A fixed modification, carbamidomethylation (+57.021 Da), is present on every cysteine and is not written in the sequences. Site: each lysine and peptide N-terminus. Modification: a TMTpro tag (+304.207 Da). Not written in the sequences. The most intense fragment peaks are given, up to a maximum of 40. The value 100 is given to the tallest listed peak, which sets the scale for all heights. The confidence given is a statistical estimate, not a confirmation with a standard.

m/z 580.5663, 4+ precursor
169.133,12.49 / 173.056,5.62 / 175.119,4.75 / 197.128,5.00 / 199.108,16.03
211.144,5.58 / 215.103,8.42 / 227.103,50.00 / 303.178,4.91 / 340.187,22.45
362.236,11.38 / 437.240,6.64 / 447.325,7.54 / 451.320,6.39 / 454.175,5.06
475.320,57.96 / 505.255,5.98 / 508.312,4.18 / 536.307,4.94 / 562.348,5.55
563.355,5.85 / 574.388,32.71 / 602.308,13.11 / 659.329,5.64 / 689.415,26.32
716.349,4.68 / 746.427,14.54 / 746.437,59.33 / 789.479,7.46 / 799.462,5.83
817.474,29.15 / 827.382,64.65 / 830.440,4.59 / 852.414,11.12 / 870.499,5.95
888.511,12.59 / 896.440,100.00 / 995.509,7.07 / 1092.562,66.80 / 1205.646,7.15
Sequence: GIVN[Ammonia-loss]GAAPELPVPTGGPMAGAR
Est. probability: 70%
Observed mass: 2318.236 Da
Marked peaks: 896.440: y10-H2O+; 1092.562: y12-H2O+; 475.320: b2+; 227.103: internal PE; 574.388: b3+; 340.187: internal PEL; 199.108: internal PT; 602.308: y6+; 169.133: internal PV-CO; 362.236: b1+; 447.325: a2+; 1205.646: y13-H2O+; 995.509: y11-H2O+; 437.240: internal PELP; 505.255: y5+; 870.499: b7+; 799.462: b6+; 659.329: y7+; 211.144: internal LP; 197.128: internal PV; 536.307: internal PELPV; 303.178: y3+; 175.119: y1+; 716.349: y8+

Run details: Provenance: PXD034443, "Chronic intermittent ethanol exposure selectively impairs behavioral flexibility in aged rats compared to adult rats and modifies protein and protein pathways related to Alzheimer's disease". This sample is of Rattus norvegicus origin. Recorded for this sample: material: hippocampus; time: aged (70 weeks old at start); tmt mix: ethanol gavage and water gavage rats; fraction: 24. Protease used: trypsin. The spectra were recorded on Q Exactive HF.